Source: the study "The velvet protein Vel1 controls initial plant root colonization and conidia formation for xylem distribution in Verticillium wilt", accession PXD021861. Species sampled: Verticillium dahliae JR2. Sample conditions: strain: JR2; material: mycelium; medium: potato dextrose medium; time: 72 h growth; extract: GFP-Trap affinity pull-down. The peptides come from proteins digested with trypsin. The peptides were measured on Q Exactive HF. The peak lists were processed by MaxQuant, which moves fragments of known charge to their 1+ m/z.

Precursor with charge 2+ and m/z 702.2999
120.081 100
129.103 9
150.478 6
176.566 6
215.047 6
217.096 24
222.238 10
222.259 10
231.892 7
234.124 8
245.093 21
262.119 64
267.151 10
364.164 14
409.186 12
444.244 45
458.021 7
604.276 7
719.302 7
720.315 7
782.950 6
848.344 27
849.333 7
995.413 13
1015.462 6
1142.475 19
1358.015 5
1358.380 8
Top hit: FNFFEDC[Carbamidomethyl]PEAK
Match confidence: confident, 99%
Next best: none
Molecular formula: C64H86N14O20S
Intensity explained: 70%
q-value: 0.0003
Source protein: T-complex protein 1 subunit eta (BJF96_g4969, A0A2J8DBN1)
Measured neutral mass: 1402.585 Da
Order not shown by the fragments: F1-N2, P8-K11
Fragment matches: 444.244 -> y4 | 604.276 -> y5 | 719.302 -> y6 | 848.344 -> y7 | 995.413 -> y8 | 1142.475 -> y9 | 262.119 -> b2 | 409.186 -> b3 | 129.103 -> y1-H2O | 245.093 -> b2-NH3 | 234.124 -> a2 | 120.081 -> immonium F